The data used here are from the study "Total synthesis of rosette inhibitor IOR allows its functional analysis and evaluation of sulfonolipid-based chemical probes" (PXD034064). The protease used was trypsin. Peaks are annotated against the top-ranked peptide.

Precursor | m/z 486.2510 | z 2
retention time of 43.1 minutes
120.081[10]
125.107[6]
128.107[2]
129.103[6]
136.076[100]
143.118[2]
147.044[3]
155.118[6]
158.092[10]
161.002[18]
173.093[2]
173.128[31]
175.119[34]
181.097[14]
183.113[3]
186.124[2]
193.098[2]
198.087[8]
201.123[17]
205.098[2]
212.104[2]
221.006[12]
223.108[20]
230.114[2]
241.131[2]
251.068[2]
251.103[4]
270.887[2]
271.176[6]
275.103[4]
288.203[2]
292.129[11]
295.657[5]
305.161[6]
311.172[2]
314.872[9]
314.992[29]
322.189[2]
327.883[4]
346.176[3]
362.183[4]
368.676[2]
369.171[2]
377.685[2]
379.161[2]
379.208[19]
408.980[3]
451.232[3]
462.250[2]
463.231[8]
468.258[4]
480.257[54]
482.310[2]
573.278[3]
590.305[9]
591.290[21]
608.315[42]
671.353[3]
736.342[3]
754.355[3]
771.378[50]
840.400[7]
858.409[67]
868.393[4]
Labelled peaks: y1 175.119; y2 322.189; y3 379.208; y4 480.257; y5 608.315; y6 771.378; y7 858.409; b2 201.123; y1-NH3 158.092; y2-NH3 305.161; y3-NH3 362.183; y4-H2O 462.250; y4-NH3 463.231; y5-H2O 590.305; y5-NH3 591.290; y5-H2O++ 295.657; y6-NH3 754.355; y7-H2O 840.400; b2-H2O 183.113; b3-H2O 346.176; a2 173.128; int GF 205.098; int QT-H2O 212.104; int SY-CO 223.108; int QT 230.114; int SY 251.103; int YQ 292.129; int SYQ 379.161; imm. F 120.081; imm. Y 136.076
Candidate sequences:
- LSYQTGFR - confident
Modifications: none; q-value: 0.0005; Protein match: Membrane protein (GCM10007049_26350, A0A918Q4Q4); Taxon: Echinicola pacifica; Order not shown by the fragments: none